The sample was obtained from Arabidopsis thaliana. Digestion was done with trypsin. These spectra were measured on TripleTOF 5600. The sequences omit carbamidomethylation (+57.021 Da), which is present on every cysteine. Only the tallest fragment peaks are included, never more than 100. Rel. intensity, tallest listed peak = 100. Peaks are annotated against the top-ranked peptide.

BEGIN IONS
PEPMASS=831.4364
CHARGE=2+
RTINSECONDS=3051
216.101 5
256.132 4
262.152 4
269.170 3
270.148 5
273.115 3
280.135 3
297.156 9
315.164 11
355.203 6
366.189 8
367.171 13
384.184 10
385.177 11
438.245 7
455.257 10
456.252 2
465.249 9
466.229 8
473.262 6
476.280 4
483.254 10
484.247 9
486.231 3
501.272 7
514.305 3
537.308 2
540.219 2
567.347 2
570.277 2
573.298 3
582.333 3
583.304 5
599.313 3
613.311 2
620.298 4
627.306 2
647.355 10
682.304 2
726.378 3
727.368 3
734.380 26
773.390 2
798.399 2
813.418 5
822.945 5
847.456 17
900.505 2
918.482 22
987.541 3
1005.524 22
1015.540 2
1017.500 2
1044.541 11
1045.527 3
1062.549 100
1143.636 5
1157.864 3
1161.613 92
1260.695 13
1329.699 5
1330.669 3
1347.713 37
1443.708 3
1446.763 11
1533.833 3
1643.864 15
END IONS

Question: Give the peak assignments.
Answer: 262.152 y(2) +SR | 476.280 y(4) +TI | 647.355 y(6) +GN | 734.380 y(7) +S | 847.456 y(8) +I | 918.482 y(9) +A | 1005.524 y(10) +S | 1062.549 y(11) +G | 1161.613 y(12) +V | 1260.695 y(13) +V | 1347.713 y(14) +S | 1446.763 y(15) +V | 1533.833 y(16) +S | 216.101 b(2) +QS | 315.164 b(3) +V | 501.272 b(5) +SV | 1015.540 b(11) | 573.298 y(5)-NH3 | 900.505 y(9)-H2O | 987.541 y(10)-H2O | 1044.541 y(11)-H2O | 1045.527 y(11)-NH3 | 1329.699 y(14)-H2O | 297.156 b(3)-H2O | 384.184 b(4)-H2O | 385.177 b(4)-NH3 | 483.254 b(5)-H2O | 484.247 b(5)-NH3 | 582.333 b(6)-H2O | 583.304 b(6)-NH3 | 726.378 b(8)-H2O | 727.368 b(8)-NH3 | 798.399 b(9)-NH3 | 822.945 prec-NH3^2+

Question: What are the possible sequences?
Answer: QSVSVVGSAISGNTISR (99%)

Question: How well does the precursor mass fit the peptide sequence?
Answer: A theoretical m/z of 831.4445 puts the error at -9.7 ppm.